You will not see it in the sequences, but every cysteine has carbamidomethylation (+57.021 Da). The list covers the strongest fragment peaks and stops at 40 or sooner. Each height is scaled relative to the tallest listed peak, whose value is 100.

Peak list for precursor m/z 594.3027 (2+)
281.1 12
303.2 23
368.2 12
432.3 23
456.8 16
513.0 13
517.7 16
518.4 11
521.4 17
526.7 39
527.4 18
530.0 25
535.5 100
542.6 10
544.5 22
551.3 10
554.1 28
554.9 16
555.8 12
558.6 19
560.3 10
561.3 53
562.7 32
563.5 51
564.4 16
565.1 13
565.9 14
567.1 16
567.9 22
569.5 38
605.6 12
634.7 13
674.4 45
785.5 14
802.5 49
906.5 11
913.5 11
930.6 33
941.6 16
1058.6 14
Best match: (+27.99)-TKQQIEEQR
Match confidence: moderate
Other possibilities: T(+27.99)KQQIEEQR (very low)
Too few site-determining ions to place the modification firmly.
Explained peaks (best match): y4++ = 281.1, y2 = 303.2, b3-H2O = 368.2, y3 = 432.3, y8++ = 530.0, y4 = 561.3, y5 = 674.4, y6 = 802.5, y7-NH3 = 913.5, y7 = 930.6, y8 = 1058.6

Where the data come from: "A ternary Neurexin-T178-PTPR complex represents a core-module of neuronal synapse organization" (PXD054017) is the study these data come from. The study covers Mus musculus and Rattus norvegicus. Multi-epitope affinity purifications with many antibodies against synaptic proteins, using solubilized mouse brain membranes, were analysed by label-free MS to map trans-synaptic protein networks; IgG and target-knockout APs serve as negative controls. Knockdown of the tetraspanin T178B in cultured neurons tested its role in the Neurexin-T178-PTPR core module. Experimental condition: material: brain membrane fraction; treatment: affinity purification with anti-TAFA2; method: Orbitrap Elite, CID top10. Peptides were generated by digestion with trypsin. Tandem mass spectra were obtained by CID. Low-resolution MS/MS; allow 0.5 m/z on fragment masses.